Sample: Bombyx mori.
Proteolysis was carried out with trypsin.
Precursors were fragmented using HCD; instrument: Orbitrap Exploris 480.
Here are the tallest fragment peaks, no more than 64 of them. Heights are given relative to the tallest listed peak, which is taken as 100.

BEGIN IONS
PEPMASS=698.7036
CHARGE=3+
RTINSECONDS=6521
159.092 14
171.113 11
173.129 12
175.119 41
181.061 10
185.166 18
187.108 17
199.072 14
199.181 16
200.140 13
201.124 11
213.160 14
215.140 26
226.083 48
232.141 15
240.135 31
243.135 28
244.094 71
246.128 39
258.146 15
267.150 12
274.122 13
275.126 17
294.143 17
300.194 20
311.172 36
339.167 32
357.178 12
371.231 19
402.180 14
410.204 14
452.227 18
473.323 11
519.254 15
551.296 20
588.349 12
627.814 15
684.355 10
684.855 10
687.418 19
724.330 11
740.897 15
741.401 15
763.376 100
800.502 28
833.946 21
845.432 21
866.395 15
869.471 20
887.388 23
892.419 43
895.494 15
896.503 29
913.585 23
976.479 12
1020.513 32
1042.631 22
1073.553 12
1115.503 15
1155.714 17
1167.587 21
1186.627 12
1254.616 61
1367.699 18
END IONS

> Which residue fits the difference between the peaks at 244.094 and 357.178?
The spacing of 113.084 matches leucine or isoleucine (L/I), whose residue mass is 113.084.

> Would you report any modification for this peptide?
No, there is none to report.

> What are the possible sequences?
ENIASVLISFKEPFGTEGR
Probability: 99%

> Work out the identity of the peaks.
175.119 -> y1, 232.141 -> y2, 519.254 -> y5, 763.376 -> y7, 892.419 -> y8, 1020.513 -> y9, 1167.587 -> y10, 1254.616 -> y11, 627.814 -> y11²⁺, 1367.699 -> y12, 684.355 -> y12²⁺, 740.897 -> y13²⁺, 833.946 -> y15²⁺, 869.471 -> y16²⁺, 244.094 -> b2, 357.178 -> b3, 226.083 -> b2-H2O, 339.167 -> b3-H2O, 410.204 -> b4-H2O, 173.129 -> internal-IS-CO, 185.166 -> internal-VL-CO, 187.108 -> internal-SV, 201.124 -> internal-IS, 213.160 -> internal-VL, 240.135 -> internal-KE-H2O, 258.146 -> internal-KE, 300.194 -> internal-SVL, 371.231 -> internal-IASV, 684.855 -> y12²⁺+i, 741.401 -> y13²⁺+i